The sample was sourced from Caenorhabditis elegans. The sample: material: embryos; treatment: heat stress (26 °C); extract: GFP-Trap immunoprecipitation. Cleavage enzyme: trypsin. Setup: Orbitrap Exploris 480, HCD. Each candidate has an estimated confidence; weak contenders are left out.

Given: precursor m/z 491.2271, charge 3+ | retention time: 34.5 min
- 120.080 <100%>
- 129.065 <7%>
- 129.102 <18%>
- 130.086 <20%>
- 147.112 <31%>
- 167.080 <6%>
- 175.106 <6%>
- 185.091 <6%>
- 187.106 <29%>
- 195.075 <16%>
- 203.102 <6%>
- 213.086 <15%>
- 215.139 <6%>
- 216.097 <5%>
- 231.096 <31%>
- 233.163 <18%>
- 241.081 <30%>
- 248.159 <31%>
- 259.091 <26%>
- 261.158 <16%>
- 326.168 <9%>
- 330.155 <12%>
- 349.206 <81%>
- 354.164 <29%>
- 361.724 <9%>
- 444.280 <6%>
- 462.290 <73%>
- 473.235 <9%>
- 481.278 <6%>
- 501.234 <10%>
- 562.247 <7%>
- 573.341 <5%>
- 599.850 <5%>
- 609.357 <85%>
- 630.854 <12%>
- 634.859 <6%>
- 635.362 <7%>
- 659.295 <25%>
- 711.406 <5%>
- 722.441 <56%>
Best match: TNFTTFTPEEER
Estimated probability: 90%
Other contenders: n/a
Error: -2.2 ppm
Share of listed intensity explained: 17%
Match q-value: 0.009
Organism: Caenorhabditis elegans
Order taken from the database: T1-N2, F3-T7, E9-R12
Annotated peaks:
* 120.080 = imm. F
* 659.295 = y5
* 330.155 = y5^2
* 562.247 = y4
* 216.097 = b2